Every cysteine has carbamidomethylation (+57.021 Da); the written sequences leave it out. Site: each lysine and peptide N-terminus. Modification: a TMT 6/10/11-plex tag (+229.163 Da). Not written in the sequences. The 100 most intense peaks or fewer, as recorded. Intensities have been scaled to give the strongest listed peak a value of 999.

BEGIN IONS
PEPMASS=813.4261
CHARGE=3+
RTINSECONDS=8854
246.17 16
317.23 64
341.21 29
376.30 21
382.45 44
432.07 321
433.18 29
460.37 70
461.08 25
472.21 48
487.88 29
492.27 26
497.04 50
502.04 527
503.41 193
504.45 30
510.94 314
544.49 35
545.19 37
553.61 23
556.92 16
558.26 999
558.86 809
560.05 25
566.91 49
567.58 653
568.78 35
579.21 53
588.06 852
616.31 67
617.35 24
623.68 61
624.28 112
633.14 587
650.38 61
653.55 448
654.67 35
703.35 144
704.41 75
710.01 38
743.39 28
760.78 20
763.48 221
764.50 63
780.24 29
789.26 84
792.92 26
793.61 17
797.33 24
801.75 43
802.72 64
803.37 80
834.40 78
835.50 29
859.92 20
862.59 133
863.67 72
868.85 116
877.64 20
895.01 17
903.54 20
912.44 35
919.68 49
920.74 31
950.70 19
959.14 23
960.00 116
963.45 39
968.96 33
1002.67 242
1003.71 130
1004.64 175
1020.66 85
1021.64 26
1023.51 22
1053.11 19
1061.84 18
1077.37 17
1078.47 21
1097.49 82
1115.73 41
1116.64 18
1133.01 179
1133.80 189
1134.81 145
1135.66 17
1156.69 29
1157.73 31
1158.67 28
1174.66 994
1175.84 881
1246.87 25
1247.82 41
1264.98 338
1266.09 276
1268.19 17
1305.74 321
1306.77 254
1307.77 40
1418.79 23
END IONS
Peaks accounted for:
- y3, 317.23
- y4 or b6 2+, 432.07
- b2, 492.27
- y5, 503.41
- y5 iso1, 504.45
- b8 2+, 510.94
- b9 2+, 567.58
- y11 2+, 588.06
- y6, 616.31
- y6 iso1, 617.35
- b10-H2O 2+, 624.28
- b10 2+, 633.14
- b4, 650.38
- y12 2+, 653.55
- y7, 703.35
- y7 iso1, 704.41
- y13 2+, 710.01
- b5, 763.48
- b5 iso1, 764.50
- y15 2+, 789.26
- y8, 834.40
- y8 iso1, 835.50
- b6, 862.59
- b6 iso1, 863.67
- b14 2+, 868.85
- b7, 919.68
- b7 iso1, 920.74
- b16-H2O 2+ or b16-NH3 2+, 960.00
- y9, 963.45
- b8-H2O, 1002.67
- b8-H2O iso1, 1003.71
- b8, 1020.66
- b8 iso1, 1021.64
- b19 2+, 1097.49
- b9-H2O, 1115.73
- b9-H2O iso1, 1116.64
- b20 2+, 1133.01
- b9, 1133.80
- b9 iso1, 1134.81
- y11, 1174.66
- y11 iso1, 1175.84
- b10, 1264.98
- b10 iso1, 1266.09
- y12, 1305.74
- y12 iso1, 1306.77
- y13, 1418.79
Top hit: VYTGLVGTLMPNEMSIADAAR [99%]
Modified residues: only the fixed ones; Formula: C103[13C]4H177N26[15N]O33S2; Calculated monoisotopic mass: 2437.2548 Da; Precursor mass error: +0.7 ppm; Backbone bonds with an ion: 16 of 20; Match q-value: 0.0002; Protein match: RING-type domain-containing protein (PAPYR_6404, A0ABQ8UFE7); Position in protein: 735-755; Order taken from the database: V1-Y2, T3-G4, P11-N12, A17-D18

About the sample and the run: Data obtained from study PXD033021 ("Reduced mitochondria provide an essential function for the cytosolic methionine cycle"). The specimen is from Paratrimastix pyriformis. Experimental condition: material: cells; tmt channels: differential centrifugation subcellular fractions (LOPIT). The digesting enzyme was trypsin. Instrument: Orbitrap Fusion (fragmentation by CID). Low-resolution MS/MS; allow 0.5 m/z on fragment masses.